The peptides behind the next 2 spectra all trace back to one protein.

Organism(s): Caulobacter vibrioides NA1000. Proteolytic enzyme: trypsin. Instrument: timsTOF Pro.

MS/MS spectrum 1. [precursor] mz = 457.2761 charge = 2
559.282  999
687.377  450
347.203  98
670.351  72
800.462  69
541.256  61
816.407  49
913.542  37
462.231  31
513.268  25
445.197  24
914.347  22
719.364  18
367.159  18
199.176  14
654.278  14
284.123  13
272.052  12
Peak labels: internal PDA at 284.123, y3 at 347.203, y4 at 462.231, y5 at 559.282, y6-17 at 670.351, y6 at 687.377, y7 at 800.462, precursor at 913.542
Best match: IIKPDATR, 99%

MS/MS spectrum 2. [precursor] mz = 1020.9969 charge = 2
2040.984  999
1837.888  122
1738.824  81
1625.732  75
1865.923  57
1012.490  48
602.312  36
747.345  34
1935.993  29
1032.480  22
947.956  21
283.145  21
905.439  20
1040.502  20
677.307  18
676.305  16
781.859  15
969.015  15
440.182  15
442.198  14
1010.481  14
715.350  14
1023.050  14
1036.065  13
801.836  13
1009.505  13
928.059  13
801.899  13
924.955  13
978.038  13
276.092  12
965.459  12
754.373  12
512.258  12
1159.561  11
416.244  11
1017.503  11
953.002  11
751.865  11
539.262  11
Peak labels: a2 at 283.145, y4 at 416.244, b3 at 440.182, y6 at 602.312, b5 at 676.305, b6 at 747.345, y13^2 at 751.865, b16^2 at 947.956, y9 at 1009.505, precursor-17^2 at 1012.490, b8 at 1032.480, b13 at 1625.732, b14 at 1738.824, b15 at 1837.888, precursor at 2040.984
Best match: FYEVHAERPFYGELVGQ, 99%

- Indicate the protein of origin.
  Nucleoside diphosphate kinase (ndk, B8GW43).

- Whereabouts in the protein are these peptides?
  IIKPDATR (8-15), FYEVHAERPFYGELVGQ (49-65).

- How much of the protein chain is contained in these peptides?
  The coverage comes to 25 of 139 residues, or 18%.